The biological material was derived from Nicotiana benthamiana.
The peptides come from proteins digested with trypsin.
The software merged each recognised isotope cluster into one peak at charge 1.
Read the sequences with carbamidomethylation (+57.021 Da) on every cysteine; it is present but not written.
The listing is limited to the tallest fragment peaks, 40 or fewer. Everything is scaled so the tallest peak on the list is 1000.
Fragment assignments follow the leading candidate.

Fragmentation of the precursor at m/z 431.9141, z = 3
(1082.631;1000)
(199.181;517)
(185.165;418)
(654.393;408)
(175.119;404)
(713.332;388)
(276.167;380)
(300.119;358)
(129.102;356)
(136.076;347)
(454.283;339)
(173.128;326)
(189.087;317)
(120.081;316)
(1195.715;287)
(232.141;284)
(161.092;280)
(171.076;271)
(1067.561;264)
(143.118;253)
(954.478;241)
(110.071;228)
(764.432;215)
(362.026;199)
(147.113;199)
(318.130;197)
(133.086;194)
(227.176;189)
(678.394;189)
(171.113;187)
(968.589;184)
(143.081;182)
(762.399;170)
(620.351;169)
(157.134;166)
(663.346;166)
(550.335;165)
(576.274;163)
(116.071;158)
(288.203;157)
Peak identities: y1 +R (175.119); y2 +T (276.167); y5 +GQD (576.274); y6 +H (713.332); y8 +LQ (954.478); y9 +I (1067.561); b2 +LL (227.176); a2 (199.181); immonium H (110.071)
Putative IDs:
1) LLILQHGQDTR [99%]
Calculated mass: 1292.7201 Da | Error: +0.3 ppm | Explained intensity: 25% | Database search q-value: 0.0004 | Order not fixed by the main ion series: L4-Q5, G7-D9